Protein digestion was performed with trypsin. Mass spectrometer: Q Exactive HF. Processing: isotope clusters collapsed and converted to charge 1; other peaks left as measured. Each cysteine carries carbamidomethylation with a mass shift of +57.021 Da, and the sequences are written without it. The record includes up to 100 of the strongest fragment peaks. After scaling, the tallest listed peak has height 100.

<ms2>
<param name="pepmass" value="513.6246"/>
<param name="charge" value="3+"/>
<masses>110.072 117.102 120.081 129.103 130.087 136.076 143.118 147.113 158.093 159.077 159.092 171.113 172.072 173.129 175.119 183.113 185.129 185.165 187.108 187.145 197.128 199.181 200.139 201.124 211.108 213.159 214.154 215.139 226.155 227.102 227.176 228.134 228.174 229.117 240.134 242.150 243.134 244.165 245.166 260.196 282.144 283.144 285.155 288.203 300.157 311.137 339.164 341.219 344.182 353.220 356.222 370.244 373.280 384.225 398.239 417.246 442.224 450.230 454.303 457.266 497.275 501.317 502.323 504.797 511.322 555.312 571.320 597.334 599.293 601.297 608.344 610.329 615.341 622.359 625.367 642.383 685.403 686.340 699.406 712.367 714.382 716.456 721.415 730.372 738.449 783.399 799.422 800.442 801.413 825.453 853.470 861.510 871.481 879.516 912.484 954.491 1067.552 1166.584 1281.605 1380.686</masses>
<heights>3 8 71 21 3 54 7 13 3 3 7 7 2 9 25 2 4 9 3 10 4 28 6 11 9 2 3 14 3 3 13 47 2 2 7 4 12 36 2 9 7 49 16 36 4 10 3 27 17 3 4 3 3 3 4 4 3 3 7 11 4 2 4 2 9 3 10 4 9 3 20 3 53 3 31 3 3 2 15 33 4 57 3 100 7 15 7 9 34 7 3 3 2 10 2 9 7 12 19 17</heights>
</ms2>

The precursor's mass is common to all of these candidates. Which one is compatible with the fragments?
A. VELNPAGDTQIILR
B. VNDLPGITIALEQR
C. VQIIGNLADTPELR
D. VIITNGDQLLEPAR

Select C (VQIIGNLADTPELR). Match counts for b and y ions: 3 for A, 2 for B, 12 for C and 2 for D.

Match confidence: secure
Assignments:
158.093: y1-NH3
175.119: y1
200.139: a2
211.108: b2-NH3
228.134: b2
285.155: IGN internal
288.203: y2
300.157: LAD internal
341.219: b3
398.239: IIGN internal
417.246: y3
454.303: b4
497.275: y4-NH3
511.322: b5
597.334: y5-H2O
608.344: b6-NH3
615.341: y5
625.367: b6
712.367: y6-H2O
730.372: y6
738.449: b7
783.399: y7-H2O
801.413: y7
1067.552: y10-H2O